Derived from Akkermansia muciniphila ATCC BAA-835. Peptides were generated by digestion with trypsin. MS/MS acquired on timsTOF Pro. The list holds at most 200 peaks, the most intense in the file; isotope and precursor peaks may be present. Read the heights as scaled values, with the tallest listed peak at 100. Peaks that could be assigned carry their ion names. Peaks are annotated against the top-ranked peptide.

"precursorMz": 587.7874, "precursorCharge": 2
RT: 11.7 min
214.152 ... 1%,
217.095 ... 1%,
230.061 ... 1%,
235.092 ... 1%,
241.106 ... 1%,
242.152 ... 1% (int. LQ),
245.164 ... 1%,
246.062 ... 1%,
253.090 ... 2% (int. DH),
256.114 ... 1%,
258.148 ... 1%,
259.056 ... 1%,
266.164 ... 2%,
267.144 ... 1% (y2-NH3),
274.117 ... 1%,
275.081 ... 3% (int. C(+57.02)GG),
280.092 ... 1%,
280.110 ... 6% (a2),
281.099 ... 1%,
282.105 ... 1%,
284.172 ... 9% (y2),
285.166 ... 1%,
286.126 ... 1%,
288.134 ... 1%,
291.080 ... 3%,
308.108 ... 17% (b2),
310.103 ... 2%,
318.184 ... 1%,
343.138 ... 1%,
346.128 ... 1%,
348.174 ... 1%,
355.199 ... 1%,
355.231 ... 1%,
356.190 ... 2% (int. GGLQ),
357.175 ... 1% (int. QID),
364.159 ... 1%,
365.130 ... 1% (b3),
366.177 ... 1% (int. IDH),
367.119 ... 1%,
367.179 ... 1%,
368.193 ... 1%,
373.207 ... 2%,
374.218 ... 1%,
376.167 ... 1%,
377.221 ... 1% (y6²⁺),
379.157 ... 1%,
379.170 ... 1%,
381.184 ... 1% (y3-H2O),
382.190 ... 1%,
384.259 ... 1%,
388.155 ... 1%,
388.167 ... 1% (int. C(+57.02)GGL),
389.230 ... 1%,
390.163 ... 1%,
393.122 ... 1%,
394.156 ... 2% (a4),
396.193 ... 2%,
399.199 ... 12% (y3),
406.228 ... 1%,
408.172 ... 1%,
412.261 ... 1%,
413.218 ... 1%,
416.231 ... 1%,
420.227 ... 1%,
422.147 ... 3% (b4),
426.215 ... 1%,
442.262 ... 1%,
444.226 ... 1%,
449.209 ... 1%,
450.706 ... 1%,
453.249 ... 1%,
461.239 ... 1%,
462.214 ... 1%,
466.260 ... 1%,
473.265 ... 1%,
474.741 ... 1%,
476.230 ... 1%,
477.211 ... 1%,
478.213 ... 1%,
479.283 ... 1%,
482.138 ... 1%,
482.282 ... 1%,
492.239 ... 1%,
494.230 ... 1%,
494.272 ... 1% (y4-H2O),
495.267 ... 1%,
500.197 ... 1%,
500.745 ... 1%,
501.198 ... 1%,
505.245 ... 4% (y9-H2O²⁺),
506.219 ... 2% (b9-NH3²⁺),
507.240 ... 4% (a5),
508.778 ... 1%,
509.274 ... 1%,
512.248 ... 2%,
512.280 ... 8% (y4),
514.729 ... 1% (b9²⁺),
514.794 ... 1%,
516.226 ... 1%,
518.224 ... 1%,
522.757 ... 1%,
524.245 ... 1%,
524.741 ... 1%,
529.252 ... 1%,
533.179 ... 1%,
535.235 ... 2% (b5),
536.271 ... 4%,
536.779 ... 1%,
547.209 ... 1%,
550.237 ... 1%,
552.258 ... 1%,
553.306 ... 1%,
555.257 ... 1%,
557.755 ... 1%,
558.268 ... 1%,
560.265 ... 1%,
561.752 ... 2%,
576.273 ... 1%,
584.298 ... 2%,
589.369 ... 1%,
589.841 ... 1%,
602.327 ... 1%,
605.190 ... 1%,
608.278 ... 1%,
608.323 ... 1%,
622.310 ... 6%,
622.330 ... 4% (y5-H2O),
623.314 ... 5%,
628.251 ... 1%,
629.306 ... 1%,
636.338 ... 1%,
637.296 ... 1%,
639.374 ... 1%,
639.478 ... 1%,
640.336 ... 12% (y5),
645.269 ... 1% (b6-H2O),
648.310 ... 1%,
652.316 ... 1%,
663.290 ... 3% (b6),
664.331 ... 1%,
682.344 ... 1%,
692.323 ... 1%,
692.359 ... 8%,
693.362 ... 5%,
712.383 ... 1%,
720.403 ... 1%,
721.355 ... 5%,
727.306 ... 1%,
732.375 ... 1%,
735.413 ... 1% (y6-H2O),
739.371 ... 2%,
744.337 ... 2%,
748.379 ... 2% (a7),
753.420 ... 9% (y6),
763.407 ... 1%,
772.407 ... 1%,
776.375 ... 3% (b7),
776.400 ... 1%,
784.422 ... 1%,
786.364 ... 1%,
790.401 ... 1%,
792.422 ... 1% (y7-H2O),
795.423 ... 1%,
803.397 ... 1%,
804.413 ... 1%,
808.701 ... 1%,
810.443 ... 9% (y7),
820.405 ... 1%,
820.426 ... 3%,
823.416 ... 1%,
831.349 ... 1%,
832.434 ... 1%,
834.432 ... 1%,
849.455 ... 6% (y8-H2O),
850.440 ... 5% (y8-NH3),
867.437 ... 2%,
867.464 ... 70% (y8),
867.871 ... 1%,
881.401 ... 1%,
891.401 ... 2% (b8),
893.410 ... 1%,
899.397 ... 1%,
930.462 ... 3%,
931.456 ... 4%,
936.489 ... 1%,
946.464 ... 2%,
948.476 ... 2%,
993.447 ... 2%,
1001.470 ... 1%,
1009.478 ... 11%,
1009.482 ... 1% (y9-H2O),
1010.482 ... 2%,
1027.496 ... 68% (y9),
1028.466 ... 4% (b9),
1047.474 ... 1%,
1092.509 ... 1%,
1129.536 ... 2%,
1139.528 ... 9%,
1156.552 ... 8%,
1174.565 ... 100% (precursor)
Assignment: FC(+57.02)GGLQIDHK
Assignment confidence: confident, 99%
Calculated monoisotopic mass: 1173.5601 Da
Backbone bonds with an ion: 9 of 9
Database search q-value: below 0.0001
Species: Akkermansia muciniphila
Order taken from the database: none
Looks chimeric with: LIQQGVYPEK [z=2] - b3 355.231, y3 373.207, y4 536.271, y6 692.359, y8 948.476